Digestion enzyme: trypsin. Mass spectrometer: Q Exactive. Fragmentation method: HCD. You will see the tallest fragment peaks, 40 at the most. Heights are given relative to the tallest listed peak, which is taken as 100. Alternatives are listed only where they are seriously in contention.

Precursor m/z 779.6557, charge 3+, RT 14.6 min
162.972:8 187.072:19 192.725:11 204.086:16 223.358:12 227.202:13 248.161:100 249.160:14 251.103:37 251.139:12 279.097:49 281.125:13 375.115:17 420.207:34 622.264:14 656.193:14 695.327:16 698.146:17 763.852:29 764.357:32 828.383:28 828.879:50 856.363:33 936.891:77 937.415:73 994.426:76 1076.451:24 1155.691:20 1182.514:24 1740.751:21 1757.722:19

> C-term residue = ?
K (lysine).

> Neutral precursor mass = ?
2335.945 Da, i.e. (m/z − 1.00728) × 3.

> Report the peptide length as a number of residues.
Its length is 21 residues.

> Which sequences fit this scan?
ADYDGC(cam)ETSRPTQSFSDGDTK, probability 99%

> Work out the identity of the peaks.
248.161: y2
420.207: y4
622.264: y6
856.363: y8
1182.514: y11
763.852: y14(2+)
828.383: y15(2+)
936.891: y17(2+)
994.426: y18(2+)
187.072: b2
251.103: int. DY-28
279.097: int. DY
375.115: int. SDGD
764.357: y14(2+)+i
828.879: y15(2+)+i

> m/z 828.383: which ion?
m/z 828.383 = y15(2+); the last 15 residues (ETSRPTQSFSDGDTK), charge 2+.

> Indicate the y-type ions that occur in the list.
y2, y4, y6, y8, y11, y14, y15, y17 and y18.

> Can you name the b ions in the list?
b2.